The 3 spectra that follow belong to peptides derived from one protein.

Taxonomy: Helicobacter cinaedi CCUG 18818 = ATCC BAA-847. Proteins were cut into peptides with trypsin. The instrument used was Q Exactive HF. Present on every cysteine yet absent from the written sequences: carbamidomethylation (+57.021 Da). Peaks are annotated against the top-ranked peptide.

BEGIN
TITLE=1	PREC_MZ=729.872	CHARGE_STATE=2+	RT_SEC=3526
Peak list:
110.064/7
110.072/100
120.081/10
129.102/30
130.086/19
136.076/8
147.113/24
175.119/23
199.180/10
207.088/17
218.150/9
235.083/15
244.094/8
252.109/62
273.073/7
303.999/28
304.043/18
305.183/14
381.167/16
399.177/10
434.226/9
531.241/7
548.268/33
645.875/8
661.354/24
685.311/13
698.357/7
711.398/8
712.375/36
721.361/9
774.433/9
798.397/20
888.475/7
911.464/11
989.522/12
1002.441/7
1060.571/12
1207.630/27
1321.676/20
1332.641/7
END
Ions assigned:
147.113: y1
218.150: y2
305.183: y3
434.226: y4
548.268: y5
661.354: y6
774.433: y7
888.475: y8
989.522: y9
1060.571: y10
1207.630: y11
1321.676: y12
252.109: b2
399.177: b3
685.311: b6
798.397: b7
911.464: b8
129.102: y1-H2O
130.086: y1-NH3
531.241: y5-NH3
235.083: b2-NH3
381.167: b3-H2O
721.361: prec-NH3(2+)
244.094: int NE
110.072: H immonium
120.081: F immonium
Call: HNFATNIINESAK (almost certain)

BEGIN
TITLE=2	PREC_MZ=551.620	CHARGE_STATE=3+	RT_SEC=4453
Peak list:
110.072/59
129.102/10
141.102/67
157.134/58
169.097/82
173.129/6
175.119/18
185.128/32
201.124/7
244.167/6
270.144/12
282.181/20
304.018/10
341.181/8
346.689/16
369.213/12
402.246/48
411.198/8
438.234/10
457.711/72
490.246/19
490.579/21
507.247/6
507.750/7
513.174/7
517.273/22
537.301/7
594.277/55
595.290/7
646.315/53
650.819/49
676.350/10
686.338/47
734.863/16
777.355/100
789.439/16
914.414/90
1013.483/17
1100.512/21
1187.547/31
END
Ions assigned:
175.119: y1
402.246: y3
517.273: y4
646.315: y5
777.355: y6
914.414: y7
457.711: y7(2+)
1013.483: y8
507.247: y8(2+)
1100.512: y9
1187.547: y10
594.277: y10(2+)
650.819: y11(2+)
686.338: y12(2+)
734.863: y13(2+)
490.246: y13(3+)
185.128: b2
282.181: b3
157.134: a2
141.102: int AP-CO
169.097: int AP
173.129: int LS-CO
201.124: int LS
369.213: int PALS
411.198: int SSVH
513.174: int HMED
110.072: H immonium
490.579: y13(3+) 13C
507.750: y8(2+) 13C
Call: IAPALSSVHMEDINR (almost certain)

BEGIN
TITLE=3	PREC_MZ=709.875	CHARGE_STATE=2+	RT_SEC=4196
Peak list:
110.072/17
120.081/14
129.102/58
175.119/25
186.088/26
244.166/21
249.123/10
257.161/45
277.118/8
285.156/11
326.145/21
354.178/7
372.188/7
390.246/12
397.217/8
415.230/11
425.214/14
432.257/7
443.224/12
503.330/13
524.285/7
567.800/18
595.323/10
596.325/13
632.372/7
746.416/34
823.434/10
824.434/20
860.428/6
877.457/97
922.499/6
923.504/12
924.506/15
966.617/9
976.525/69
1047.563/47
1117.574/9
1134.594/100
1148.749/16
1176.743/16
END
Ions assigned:
175.119: y1
390.246: y3
503.330: y4
632.372: y5
746.416: y6
877.457: y7
976.525: y8
1047.563: y9
524.285: y9(2+)
1134.594: y10
567.800: y10(2+)
186.088: b3
285.156: b4
372.188: b5
443.224: b6
860.428: y7-NH3
1117.574: y10-NH3
354.178: b5-H2O
425.214: b6-H2O
257.161: a4
415.230: a6
Call: AGGVSAVMNEISKR (almost certain)

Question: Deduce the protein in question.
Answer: Dihydroxy-acid dehydratase (ilvD, A0AAI8QGD6).

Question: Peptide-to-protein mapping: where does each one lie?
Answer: IAPALSSVHMEDINR (309-323), AGGVSAVMNEISKR (324-337), HNFATNIINESAK (399-411).

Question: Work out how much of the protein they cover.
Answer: The sequence coverage is 42 of 683 residues, equal to 6%.